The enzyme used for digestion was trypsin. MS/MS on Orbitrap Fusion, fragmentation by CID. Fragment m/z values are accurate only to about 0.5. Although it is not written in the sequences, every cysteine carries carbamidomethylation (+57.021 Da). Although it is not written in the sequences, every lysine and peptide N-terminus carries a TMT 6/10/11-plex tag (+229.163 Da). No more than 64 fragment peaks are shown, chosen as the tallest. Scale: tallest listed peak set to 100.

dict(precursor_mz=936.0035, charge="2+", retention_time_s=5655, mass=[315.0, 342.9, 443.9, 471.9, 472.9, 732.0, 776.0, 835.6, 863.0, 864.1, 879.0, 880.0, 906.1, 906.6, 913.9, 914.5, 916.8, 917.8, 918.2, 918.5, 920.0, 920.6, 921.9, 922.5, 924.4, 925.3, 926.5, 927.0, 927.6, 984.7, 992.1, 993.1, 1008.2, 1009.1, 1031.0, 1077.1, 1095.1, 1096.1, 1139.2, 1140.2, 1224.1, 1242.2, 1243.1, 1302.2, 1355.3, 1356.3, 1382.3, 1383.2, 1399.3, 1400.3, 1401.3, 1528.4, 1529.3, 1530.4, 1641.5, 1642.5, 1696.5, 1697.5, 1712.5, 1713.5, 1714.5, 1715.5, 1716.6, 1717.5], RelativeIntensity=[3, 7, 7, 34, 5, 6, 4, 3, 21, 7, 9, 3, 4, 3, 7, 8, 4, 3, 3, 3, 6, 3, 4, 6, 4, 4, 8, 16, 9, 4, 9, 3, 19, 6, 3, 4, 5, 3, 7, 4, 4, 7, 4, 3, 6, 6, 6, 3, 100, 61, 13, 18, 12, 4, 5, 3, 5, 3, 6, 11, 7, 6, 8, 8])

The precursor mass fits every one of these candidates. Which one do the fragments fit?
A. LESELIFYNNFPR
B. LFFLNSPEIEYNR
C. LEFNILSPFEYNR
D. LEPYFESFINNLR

Answer D: LEPYFESFINNLR. Matched b and y ions by option: 6 for A, 5 for B, 5 for C and 16 for D.

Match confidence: 99%
Marked peaks: 1399.3 = y11, 1400.3 = y11 isotope, 471.9 = b2, 863.0 = y7, 1008.2 = b6, 1528.4 = y12, 1529.3 = y12 isotope, 879.0 = b5, 927.6 = p-NH3^2+, 992.1 = y8, 1242.2 = b8, 443.9 = a2, 1139.2 = y9, 342.9 = b1, 864.1 = y7 isotope, 1382.3 = y11-NH3, 732.0 = b4, 1356.3 = b9 isotope, 1355.3 = b9, 1009.1 = b6 isotope, 1095.1 = b7, 1696.5 = b12, 472.9 = b2 isotope, 1243.1 = b8 isotope, 1140.2 = y9 isotope, 1077.1 = b7-H2O, 776.0 = y6, 1697.5 = b12 isotope, 993.1 = y8 isotope, 315.0 = a1, 1302.2 = y10, 1383.2 = y11-NH3 isotope, 880.0 = b5 isotope, 1096.1 = b7 isotope